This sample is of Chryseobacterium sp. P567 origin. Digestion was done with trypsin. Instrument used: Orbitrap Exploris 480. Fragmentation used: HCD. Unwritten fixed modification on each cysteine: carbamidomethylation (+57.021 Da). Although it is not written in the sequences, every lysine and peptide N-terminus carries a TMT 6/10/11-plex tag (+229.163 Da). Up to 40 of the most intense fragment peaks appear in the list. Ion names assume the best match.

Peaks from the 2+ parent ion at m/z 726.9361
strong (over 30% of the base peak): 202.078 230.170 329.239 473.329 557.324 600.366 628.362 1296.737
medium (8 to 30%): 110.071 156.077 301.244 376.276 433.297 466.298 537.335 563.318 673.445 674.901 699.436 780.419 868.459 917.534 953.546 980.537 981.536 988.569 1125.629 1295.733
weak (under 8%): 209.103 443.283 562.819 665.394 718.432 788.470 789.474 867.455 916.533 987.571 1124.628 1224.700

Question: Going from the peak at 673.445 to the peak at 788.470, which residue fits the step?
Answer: Measured gap 115.025 versus residue mass 115.027: a match to aspartate (D).

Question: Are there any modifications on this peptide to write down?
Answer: Nope.

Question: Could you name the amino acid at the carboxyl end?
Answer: Lysine (K)

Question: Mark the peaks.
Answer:
* 376.276 = y1
* 473.329 = y2
* 673.445 = y4
* 788.470 = y5
* 916.533 = y6
* 987.571 = y7
* 1124.628 = y8
* 562.819 = y8 2+
* 329.239 = b1
* 466.298 = b2
* 537.335 = b3
* 665.394 = b4
* 780.419 = b5
* 867.455 = b6
* 980.537 = b7
* 301.244 = a1
* 110.071 = Imm-H
* 230.170 = intact tag
* 789.474 = y5 iso1

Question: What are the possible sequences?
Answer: VHAQDSLPK
Confidence: 90%
Lower-ranked matches: n/a